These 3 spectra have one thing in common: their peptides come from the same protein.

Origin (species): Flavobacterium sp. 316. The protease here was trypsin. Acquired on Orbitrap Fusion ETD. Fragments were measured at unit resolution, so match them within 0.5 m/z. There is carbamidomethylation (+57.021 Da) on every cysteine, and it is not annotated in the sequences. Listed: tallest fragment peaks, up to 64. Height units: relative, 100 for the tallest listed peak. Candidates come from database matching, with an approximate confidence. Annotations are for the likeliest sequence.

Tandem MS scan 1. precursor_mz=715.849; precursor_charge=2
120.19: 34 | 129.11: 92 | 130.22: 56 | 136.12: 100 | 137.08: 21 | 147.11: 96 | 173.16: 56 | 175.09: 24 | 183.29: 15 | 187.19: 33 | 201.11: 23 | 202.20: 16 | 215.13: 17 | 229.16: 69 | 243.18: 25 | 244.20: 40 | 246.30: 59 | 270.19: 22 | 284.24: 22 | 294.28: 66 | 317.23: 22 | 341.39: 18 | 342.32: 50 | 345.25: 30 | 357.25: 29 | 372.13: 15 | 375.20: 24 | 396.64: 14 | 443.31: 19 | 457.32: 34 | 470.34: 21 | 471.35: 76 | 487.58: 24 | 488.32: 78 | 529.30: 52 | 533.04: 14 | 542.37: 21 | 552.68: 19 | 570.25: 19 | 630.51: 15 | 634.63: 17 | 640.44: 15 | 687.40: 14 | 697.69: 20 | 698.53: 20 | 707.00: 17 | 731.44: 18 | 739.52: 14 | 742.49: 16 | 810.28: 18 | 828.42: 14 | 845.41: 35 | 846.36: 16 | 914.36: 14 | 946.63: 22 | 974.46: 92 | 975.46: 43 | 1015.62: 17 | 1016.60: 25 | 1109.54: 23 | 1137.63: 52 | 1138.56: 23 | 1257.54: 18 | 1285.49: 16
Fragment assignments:
m/z 147.11: y1+
m/z 294.28: y2+
m/z 457.32: y3+
m/z 270.19: b2+
m/z 357.25: b3+
m/z 529.30: b5+
m/z 731.44: b7+
m/z 845.41: b8+
m/z 974.46: b9+
m/z 1137.63: b10+
m/z 1257.54: y11-NH3+
m/z 828.42: b8-NH3+
m/z 129.11: a1+
m/z 1109.54: a10+
m/z 707.00: parent-H2O++
m/z 120.19: F immonium
m/z 136.12: Y immonium
m/z 846.36: b8+ isotope
m/z 975.46: b9+ isotope
m/z 1138.56: b10+ isotope
Candidate sequences:
- RISGDTTNEYFK, probability 0.99

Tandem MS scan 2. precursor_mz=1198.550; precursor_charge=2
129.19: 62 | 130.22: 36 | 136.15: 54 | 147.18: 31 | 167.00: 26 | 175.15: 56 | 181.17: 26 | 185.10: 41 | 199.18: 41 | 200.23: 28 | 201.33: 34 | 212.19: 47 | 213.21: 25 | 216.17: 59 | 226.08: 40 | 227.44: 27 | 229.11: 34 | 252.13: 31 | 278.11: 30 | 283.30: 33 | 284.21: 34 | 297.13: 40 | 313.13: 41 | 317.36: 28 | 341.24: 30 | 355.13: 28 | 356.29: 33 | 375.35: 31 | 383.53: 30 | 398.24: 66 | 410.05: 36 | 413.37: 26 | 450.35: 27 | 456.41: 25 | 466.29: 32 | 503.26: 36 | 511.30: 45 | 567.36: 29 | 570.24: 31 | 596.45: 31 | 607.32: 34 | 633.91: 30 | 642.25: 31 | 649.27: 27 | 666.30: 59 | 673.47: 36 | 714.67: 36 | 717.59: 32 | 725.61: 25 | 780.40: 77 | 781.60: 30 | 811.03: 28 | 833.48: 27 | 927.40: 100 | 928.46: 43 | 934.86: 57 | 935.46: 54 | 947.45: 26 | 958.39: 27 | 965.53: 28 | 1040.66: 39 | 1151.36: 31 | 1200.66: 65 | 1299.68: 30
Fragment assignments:
m/z 175.15: y1+
m/z 375.35: y3+
m/z 503.26: y5+
m/z 666.30: y6+
m/z 780.40: y7+
m/z 927.40: y8+
m/z 1040.66: y9+
m/z 1200.66: y10+
m/z 1299.68: y11+
m/z 934.86: y17++
m/z 216.17: b2+
m/z 317.36: b3+
m/z 649.27: y6-NH3+
m/z 199.18: b2-NH3+
m/z 511.30: b5-NH3+
m/z 607.32: b6-H2O+
m/z 965.53: b10-NH3+
m/z 136.15: Y immonium
m/z 928.46: y8+ isotope
Candidate sequences:
- TNTPNPGENGDVCIFNYGALSR, probability 0.99

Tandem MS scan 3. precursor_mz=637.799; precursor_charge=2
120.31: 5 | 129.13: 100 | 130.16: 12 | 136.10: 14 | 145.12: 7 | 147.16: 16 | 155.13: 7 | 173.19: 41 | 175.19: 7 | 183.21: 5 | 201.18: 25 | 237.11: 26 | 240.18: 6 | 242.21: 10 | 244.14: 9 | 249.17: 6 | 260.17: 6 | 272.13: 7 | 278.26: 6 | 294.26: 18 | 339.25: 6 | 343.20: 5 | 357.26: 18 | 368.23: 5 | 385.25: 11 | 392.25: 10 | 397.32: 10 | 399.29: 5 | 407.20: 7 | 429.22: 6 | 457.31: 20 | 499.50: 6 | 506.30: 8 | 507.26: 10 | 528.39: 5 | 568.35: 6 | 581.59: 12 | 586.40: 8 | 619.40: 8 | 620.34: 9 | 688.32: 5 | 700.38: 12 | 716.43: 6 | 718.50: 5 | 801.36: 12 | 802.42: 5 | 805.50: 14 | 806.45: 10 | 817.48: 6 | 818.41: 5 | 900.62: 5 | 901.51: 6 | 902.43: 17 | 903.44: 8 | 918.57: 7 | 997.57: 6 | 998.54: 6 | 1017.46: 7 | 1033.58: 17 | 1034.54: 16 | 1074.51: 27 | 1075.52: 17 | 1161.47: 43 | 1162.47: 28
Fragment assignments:
m/z 147.16: y1+
m/z 294.26: y2+
m/z 457.31: y3+
m/z 586.40: y4+
m/z 700.38: y5+
m/z 902.43: y7+
m/z 1017.46: y8+
m/z 1074.51: y9+
m/z 1161.47: y10+
m/z 581.59: y10++
m/z 201.18: b2+
m/z 818.41: b8+
m/z 129.13: y1-H2O+
m/z 568.35: y4-H2O+
m/z 392.25: y6-H2O++
m/z 183.21: b2-H2O+
m/z 240.18: b3-H2O+
m/z 173.19: a2+
m/z 801.36: y6+ or b8-NH3+
m/z 136.10: Y immonium
m/z 903.44: y7+ isotope
m/z 1075.52: y9+ isotope
m/z 1162.47: y10+ isotope
Candidate sequences:
- ISGDTTNEYFK, probability 0.99

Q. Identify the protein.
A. Internalin-J (inlJ_1, A0AAC9CYQ5, Flavobacterium anhuiense).